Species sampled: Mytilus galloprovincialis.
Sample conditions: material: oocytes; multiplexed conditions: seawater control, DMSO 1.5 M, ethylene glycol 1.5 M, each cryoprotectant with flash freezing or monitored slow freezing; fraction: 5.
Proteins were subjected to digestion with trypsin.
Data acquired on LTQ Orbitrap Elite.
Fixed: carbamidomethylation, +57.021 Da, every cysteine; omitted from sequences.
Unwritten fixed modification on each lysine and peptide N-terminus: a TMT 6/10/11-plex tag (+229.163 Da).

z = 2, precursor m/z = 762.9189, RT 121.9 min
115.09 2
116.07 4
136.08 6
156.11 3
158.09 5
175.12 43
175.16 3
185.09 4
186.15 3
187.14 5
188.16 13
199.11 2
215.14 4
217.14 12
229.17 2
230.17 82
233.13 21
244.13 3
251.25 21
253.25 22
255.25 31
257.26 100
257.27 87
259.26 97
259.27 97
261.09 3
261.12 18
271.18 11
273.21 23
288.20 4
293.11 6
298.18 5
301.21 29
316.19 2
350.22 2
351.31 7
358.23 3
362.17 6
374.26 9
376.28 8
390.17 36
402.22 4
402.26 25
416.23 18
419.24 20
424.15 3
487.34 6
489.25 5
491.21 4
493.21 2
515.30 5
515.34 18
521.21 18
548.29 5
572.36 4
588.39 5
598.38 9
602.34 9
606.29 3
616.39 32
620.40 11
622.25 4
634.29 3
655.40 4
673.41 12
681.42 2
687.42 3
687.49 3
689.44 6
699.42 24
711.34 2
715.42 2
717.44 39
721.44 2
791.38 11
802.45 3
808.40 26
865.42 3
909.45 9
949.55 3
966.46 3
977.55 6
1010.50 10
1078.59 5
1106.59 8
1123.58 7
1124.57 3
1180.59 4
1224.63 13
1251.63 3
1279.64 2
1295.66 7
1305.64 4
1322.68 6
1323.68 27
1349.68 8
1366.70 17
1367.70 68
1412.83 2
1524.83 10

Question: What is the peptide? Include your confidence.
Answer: ATLTTPYEMIR
Assignment confidence: almost certain, 99%

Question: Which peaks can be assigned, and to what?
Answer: [(136.08, "Y immonium"), (158.09, "y1-NH3"), (175.12, "y1"), (230.17, "tag ion"), (271.18, "y2-NH3"), (273.21, "a1"), (288.20, "y2"), (298.18, "int(TLT-H2O)"), (301.21, "b1"), (316.19, "int(TLT)"), (362.17, "int(TPY)"), (374.26, "a2"), (390.17, "int(PYE)"), (402.22, "y3-NH3"), (402.26, "b2"), (419.24, "y3"), (424.15, "int(YEM)"), (487.34, "a3"), (491.21, "int(TPYE)"), (515.34, "b3"), (521.21, "int(PYEM)"), (548.29, "y4"), (588.39, "a4"), (598.38, "b4-H2O"), (616.39, "b4"), (634.29, "int(PYEMI)"), (689.44, "a5"), (699.42, "b5-H2O"), (711.34, "y5"), (717.44, "b5"), (791.38, "y6-NH3"), (808.40, "y6"), (909.45, "y7"), (949.55, "a7"), (977.55, "b7"), (1010.50, "y8"), (1106.59, "b8"), (1123.58, "y9"), (1224.63, "y10"), (1524.83, "parent")]